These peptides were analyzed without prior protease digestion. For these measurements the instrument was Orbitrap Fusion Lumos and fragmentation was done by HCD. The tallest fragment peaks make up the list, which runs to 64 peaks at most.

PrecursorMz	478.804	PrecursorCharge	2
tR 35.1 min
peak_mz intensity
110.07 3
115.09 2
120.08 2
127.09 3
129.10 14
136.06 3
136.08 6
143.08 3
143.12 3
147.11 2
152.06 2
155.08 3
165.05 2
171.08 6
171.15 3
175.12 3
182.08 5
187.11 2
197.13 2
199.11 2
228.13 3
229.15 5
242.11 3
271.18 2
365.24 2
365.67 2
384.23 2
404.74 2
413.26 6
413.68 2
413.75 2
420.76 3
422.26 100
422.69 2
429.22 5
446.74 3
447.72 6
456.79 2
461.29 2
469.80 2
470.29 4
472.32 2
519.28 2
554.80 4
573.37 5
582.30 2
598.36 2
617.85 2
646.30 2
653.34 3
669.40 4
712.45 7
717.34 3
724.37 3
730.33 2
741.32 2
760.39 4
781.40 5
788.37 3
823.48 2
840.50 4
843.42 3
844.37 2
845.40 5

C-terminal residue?
Leucine or isoleucine, i.e. L/I.

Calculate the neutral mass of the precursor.
955.593 Da, i.e. (m/z − 1.00728) × 2.

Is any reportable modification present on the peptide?
No.

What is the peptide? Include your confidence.
VQRTIARL - confident, 99%

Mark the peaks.
y(6)-NH3 = 712.45, b(7)++ = 413.26, y(5) = 573.37, precursor-NH3++ = 470.29, b(6) = 669.40, y(7)-NH3 = 840.50, b(2) = 228.13, y(7)-NH3++ = 420.76, y(6)++ = 365.24, b(5) = 598.36, b(3) = 384.23, y(2)-NH3 = 271.18, b(7)-NH3++ = 404.74, y(4) = 472.32, precursor-H2O++ = 469.80

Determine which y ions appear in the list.
y4, y5 and y6.

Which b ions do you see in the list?
b2, b3, b5, b6 and b7.

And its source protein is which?
Ribosomal protein uL30-like (RPL7L1, Q6DKI1), residues 112 to 119.

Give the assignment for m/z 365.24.
The ion y(6)++ accounts for m/z 365.24: the last 6 residues (RTIARL), charge 2+.